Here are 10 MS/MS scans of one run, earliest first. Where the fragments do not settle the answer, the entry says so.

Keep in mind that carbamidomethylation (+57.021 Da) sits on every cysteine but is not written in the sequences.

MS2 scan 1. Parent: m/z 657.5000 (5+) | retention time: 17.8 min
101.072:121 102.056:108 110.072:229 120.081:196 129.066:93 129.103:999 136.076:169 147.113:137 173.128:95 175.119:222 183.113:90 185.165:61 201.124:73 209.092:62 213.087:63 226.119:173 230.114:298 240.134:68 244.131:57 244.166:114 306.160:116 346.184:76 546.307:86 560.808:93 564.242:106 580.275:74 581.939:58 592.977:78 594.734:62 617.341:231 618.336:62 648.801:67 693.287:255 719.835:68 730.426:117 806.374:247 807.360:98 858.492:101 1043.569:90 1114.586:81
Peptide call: KDKDDKEDEKEKDAGNFDQNKLEEEMR
Confidence: good
Identified fragments:
mz,ion
693.287,y5
806.374,y6
175.119,y1
120.081,immonium F
226.119,b2-H2O
101.072,immonium Q
306.160,y2
102.056,immonium E
564.242,y4
580.275,y9-NH3^2
719.835,y11^2
244.131,b2

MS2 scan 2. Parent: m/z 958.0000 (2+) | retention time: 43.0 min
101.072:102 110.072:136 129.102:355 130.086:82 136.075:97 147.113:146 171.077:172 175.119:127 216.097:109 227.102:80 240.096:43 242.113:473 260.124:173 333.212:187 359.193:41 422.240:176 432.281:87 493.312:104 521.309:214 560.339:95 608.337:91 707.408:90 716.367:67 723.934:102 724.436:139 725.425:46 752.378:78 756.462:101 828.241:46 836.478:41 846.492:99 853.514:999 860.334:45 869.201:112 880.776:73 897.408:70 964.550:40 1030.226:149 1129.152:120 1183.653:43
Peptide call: TSAVSSQANSQPPVQVSVK as its M+1 isotope
Confidence: good
Identified fragments:
mz,ion
853.514,y8
242.113,b3-H2O
129.102,y1-H2O
521.309,int(PPVQV)
333.212,y3
422.240,int(QPPV)
260.124,b3
171.077,b2-H2O
147.113,y1
216.097,int(SQ)
101.072,immonium Q
756.462,y7
560.339,y5
608.337,int(PPVQVS)
432.281,y4
130.086,y1-NH3
359.193,b4
964.550,y9-NH3

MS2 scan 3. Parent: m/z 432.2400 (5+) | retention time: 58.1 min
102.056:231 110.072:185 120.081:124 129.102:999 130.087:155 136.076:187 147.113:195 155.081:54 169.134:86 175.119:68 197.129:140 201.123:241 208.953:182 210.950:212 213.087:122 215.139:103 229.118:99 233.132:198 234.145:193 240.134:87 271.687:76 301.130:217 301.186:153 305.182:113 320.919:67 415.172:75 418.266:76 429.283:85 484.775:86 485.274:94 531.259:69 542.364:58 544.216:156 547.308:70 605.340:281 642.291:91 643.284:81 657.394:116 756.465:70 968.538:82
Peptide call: LYHNEVEIEKLNKELASK
Confidence: good
Identified fragments:
mz,ion
129.102,y1-H2O
201.123,y4-NH3^2
102.056,immonium E
147.113,y1
234.145,y2
136.076,immonium Y
110.072,immonium H
544.216,int(YHNE)
130.087,y1-NH3
657.394,y6-H2O
305.182,y3
485.274,int(EKLN)
418.266,y4
415.172,int(YHN)
547.308,y5

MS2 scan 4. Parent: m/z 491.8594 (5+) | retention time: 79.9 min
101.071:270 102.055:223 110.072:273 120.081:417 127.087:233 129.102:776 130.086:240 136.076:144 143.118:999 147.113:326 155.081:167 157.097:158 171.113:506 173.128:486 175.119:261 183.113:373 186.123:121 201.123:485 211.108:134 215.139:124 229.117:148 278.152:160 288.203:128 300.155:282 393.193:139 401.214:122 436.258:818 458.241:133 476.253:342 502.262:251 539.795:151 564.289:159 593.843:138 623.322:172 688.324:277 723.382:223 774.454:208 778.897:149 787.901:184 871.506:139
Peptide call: AVEVQGPSLESGDHGKIKFPTMK
Confidence: good
Identified fragments:
mz,ion
143.118,a2
129.102,y1-H2O
171.113,b2
173.128,int(SL-CO)
201.123,int(SL)
120.081,immonium F
183.113,int(SL-H2O)
476.253,y4
147.113,y1
300.155,b3
110.072,immonium H
101.071,immonium Q
130.086,y1-NH3
127.087,int(GP-CO)
723.382,y13^2
102.055,immonium E
787.901,y14^2
623.322,y5
155.081,int(GP)
278.152,y2
778.897,y14-H2O^2
229.117,int(VE)
593.843,y10^2
211.108,int(VE-H2O)
458.241,y4-H2O
186.123,int(GK)

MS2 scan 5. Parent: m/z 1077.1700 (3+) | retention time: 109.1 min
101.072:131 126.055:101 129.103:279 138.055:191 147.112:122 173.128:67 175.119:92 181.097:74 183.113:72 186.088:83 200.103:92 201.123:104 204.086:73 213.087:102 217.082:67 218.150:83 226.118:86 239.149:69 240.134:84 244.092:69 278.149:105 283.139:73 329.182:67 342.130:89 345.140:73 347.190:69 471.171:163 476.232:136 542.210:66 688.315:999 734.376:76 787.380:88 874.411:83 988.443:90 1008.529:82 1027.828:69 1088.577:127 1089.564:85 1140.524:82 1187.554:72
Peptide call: QKQEEESLGQVTDQVEVN[Deamidated]AQNSVPDEEAK
Confidence: speculative
Runners-up: QKQEEESLGQVTDQ[Deamidated]VEVNAQNSVPDEEAK, speculative; QKQEEESLGQ[Deamidated]VTDQVEVNAQNSVPDEEAK, speculative; QKQ[Deamidated]EEESLGQVTDQVEVNAQNSVPDEEAK, speculative
Identified fragments for the leading candidate:
mz,ion
688.315,y6
129.103,y1-H2O
471.171,int(PDEE)
476.232,y4
101.072,a1
147.112,y1
201.123,y2-NH3
213.087,int(PD)
200.103,int(AQ)
988.443,y9
342.130,int(PDE)
787.380,y7
240.134,b2-NH3
218.150,y2
186.088,int(GQ)
874.411,y8
1140.524,b10-NH3
345.140,int(TDQ)
1187.554,y11
239.149,b2-H2O
347.190,y3
244.092,int(DQ)
329.182,y3-H2O
217.082,int(ES)
542.210,int(PDEEA)

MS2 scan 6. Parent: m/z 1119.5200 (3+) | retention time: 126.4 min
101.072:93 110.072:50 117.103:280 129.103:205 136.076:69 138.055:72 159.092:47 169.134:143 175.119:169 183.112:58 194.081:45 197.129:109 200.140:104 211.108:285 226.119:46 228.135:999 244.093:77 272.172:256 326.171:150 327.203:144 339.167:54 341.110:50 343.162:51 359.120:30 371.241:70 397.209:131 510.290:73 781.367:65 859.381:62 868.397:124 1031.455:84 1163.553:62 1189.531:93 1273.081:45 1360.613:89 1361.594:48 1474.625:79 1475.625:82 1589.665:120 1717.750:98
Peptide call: VQVQDNEGCPVEALVKDNGNGTYSCSYVPR as its M+1 isotope
Confidence: good
Identified fragments:
mz,ion
228.135,b2
211.108,b2-NH3
272.172,y2
175.119,y1
326.171,int(PVE)
327.203,b3
169.134,int(PV-CO)
397.209,int(PVEA)
868.397,y7
1589.665,y14
197.129,int(PV)
200.140,a2
1717.750,y15
101.072,immonium Q
1189.531,y10
1360.613,y12
1031.455,y8
1475.625,y13+i
1474.625,y13
244.093,int(QD)
510.290,int(PVEAL)
371.241,y3
136.076,immonium Y
781.367,y6
859.381,y15^2
1163.553,y21^2
343.162,int(VQD)
341.110,int(DNE-H2O)
359.120,int(DNE)

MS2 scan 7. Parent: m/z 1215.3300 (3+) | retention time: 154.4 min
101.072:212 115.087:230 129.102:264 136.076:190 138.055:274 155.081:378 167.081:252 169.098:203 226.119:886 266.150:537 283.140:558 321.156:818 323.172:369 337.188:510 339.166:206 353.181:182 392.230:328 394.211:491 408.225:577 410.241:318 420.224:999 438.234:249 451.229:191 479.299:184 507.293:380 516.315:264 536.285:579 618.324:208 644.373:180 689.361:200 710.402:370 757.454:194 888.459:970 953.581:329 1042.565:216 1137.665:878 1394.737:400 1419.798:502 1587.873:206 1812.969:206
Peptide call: PSPAPPAAAQPPAAAVPGPSVPQPAPGQPSPVLQLQQK
Confidence: good
Identified fragments:
mz,ion
888.459,b10
226.119,int(APG)
1137.665,y10
536.285,int(PPAAAQ)
408.225,int(PPAAA)
283.140,int(PGQ)
266.150,int(PAP)
337.188,int(APPA)
1419.798,y13
394.211,int(AQPP)
1394.737,b16
507.293,int(PPAAAV)
710.402,y13^2
323.172,int(QPP)
953.581,y8
410.241,int(PAAAV)
129.102,y1-H2O
516.315,y4
167.081,b2-H2O
438.234,int(PGPSV)
101.072,immonium Q
618.324,b7
339.166,int(PGPS)
1587.873,y15
689.361,b8
757.454,y6
451.229,int(PAPGQ)
353.181,b4
644.373,y5

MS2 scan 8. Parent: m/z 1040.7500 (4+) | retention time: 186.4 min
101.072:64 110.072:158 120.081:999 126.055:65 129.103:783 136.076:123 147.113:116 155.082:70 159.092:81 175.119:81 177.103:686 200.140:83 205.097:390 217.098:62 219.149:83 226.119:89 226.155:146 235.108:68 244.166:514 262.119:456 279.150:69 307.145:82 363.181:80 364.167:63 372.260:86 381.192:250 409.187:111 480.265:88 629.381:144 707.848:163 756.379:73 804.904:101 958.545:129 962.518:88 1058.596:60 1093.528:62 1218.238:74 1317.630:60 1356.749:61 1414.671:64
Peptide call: GFGFVDFNSEEDAKAAKEAMEDGEIDGNKVTLDWAKPK as its M+1 isotope
Confidence: tentative
Identified fragments:
mz,ion
120.081,immonium F
129.103,y1-H2O
177.103,a2
244.166,y2
262.119,b3
205.097,b2
381.192,a4
226.155,y2-H2O
629.381,y5
958.545,y8
147.113,y1
409.187,b4
372.260,y3
200.140,int(AK)
159.092,immonium W

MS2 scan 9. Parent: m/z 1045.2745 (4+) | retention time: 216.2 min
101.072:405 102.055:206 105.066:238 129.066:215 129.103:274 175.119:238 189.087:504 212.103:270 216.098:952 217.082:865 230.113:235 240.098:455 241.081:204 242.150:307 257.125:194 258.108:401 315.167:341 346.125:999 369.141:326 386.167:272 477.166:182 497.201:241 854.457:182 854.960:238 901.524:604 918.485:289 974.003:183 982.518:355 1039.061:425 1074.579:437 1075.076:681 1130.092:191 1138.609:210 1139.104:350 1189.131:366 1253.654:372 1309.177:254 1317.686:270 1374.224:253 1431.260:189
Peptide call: SEEMQTVQQEQLLQETQALQQSFLSEKDSLLQRER
Confidence: good
Identified fragments:
mz,ion
346.125,b3
216.098,int(QS)
217.082,b2
1075.076,y18^2+i
901.524,y7
189.087,a2
240.098,int(QE-H2O)
1074.579,y18^2
1039.061,y17^2
101.072,immonium Q
258.108,int(QE)
1253.654,y21^2
1189.131,y20^2
982.518,y16^2
1139.104,y19^2+i
242.150,int(QL)
918.485,y15^2
386.167,int(QQE)
212.103,int(QT-H2O)
1317.686,y22^2
1309.177,y22-NH3^2
1374.224,y23^2
854.960,y14^2+i
175.119,y1
230.113,int(QT)
1138.609,y19^2
102.055,immonium E
257.125,int(QQ)
1130.092,y19-NH3^2
974.003,y16-NH3^2
854.457,y14^2
477.166,b4

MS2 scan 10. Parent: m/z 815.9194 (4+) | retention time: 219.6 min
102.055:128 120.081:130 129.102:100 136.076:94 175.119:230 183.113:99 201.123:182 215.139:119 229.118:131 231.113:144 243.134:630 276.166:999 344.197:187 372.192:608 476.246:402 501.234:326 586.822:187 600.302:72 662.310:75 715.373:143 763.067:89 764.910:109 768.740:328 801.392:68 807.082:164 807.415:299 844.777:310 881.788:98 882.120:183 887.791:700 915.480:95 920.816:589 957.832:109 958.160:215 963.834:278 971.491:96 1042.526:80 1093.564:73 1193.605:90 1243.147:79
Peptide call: [Gln->pyro-Glu]-QFLEVELDQAREKYVQELAAVRADAETR
Confidence: good
Identified fragments:
mz,ion
276.166,y2
887.791,y23^3
243.134,int(LE)
372.192,b3
920.816,y24^3
476.246,y4
768.740,y20^3
501.234,b4
844.777,y22^3
807.415,y21^3+i
963.834,y25^3
175.119,y1
344.197,a3
586.822,y11^2
201.123,int(EV-CO)
807.082,y21^3
231.113,a2
715.373,y13^2
229.118,int(EV)
120.081,immonium F
102.055,immonium E
215.139,int(LE-CO)
764.910,y14^2
971.491,y9-NH3
136.076,immonium Y
1042.526,y10-NH3
662.310,y6
600.302,b5
801.392,y7-NH3

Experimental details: The biological source of the sample is Homo sapiens. The sample: material: peripheral blood mononuclear cells; treatment: inflammatory stimulation plus dexamethasone; extract: nuclear proteins; method: Q Exactive LC-MS/MS. Proteins were subjected to digestion with trypsin. The fragments were produced by HCD.